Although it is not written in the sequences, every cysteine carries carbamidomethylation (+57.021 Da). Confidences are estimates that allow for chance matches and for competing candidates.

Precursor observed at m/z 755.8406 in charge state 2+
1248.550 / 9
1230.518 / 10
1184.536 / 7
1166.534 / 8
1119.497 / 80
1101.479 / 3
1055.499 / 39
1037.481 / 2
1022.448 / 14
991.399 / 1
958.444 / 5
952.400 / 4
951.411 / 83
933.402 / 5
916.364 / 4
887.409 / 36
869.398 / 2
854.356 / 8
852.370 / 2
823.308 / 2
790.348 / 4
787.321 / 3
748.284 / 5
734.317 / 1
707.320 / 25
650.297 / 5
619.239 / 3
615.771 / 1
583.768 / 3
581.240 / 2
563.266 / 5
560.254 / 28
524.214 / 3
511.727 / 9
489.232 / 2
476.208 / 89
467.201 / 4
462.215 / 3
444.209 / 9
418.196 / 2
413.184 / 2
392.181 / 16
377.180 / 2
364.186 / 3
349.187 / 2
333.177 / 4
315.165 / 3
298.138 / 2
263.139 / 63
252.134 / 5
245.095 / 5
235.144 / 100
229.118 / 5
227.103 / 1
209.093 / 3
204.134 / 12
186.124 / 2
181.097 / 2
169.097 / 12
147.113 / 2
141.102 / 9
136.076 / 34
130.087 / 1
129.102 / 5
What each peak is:
* 129.102 = y1-H2O+
* 130.087 = y1-NH3+
* 136.076 = Imm-Y
* 141.102 = internal PA-CO
* 147.113 = y1+
* 169.097 = internal PA
* 186.124 = y2-H2O+
* 204.134 = y2+
* 209.093 = internal EP-H2O
* 227.103 = internal EP
* 229.118 = internal VE
* 235.144 = a2+
* 245.095 = internal PM[Oxidation]
* 263.139 = b2+
* 298.138 = internal EPA
* 315.165 = y3-H2O+
* 333.177 = y3+
* 364.186 = a3+
* 392.181 = b3+
* 413.184 = internal PAPM[Oxidation]
* 444.209 = y4-H2O+
* 462.215 = y4+
* 467.201 = y9-H2O++
* 476.208 = y9++
* 489.232 = b4+
* 511.727 = y10++
* 560.254 = y11++
* 563.266 = y5+
* 615.771 = y12-H2O++
* 619.239 = internal PM[Oxidation]GSTE
* 650.297 = y6+
* 707.320 = y7+
* 854.356 = y8+
* 887.409 = y9-CH4SO+
* 933.402 = y9-H2O+
* 951.411 = y9+
* 958.444 = y10-CH4SO+
* 1022.448 = y10+
* 1055.499 = y11-CH4SO+
* 1101.479 = y11-H2O+
* 1119.497 = y11+
* 1184.536 = y12-CH4SO+
* 1230.518 = y12-H2O+
* 1248.550 = y12+
Rank 1: YVEPAPM[Oxidation]GSTEEGK
Assignment confidence: 99%
Modified residues: oxidation on M7
Molecular formula: C64H99N15O25S
Theoretical neutral mass: 1509.6657 Da
Mass error: +0.6 ppm
Matched intensity: 93%
Bond coverage: 12 of 13
Taxon: Sordaria macrospora
Observed mass: 1509.667 Da
Residues whose order the peaks leave open: Y1-V2

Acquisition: The material is from Sordaria macrospora. Experimental condition: strain: R19027 (wild type); genotype: wild type; genome: PRJNA391581; material: mycelium; time: 7 days; medium: BMM liquid medium; method: trypsin digestion, pH 8. Peptides were generated by digestion with trypsin.